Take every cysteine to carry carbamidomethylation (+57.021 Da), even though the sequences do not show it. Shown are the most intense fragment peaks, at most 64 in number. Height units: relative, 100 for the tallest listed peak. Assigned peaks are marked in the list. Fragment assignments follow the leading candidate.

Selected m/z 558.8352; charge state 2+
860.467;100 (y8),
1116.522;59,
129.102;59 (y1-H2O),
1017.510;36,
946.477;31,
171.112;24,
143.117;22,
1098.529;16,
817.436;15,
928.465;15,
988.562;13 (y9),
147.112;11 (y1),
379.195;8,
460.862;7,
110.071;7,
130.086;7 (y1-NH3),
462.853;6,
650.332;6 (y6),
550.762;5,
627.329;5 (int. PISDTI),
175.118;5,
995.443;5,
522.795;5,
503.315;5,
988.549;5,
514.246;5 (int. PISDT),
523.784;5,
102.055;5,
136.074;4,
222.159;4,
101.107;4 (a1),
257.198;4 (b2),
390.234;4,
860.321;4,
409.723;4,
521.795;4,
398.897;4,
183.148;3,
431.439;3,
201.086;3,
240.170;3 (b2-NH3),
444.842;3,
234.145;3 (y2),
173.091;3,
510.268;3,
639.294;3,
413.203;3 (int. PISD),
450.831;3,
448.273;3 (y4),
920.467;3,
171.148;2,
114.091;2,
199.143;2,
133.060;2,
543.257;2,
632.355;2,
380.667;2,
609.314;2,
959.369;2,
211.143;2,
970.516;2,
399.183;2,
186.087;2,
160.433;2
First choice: KKPISDTISK
Confidence: firm, 99%
Mass error: +0.7 ppm
Share of listed intensity explained: 38%
Bonds covered: 6 of 9

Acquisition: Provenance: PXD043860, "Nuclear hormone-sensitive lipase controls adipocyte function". Sample organism: Homo sapiens. Proteins were digested with trypsin. The mass spectrometer was Q Exactive. Fragments with a clear isotope pattern were recalculated as singly charged ions.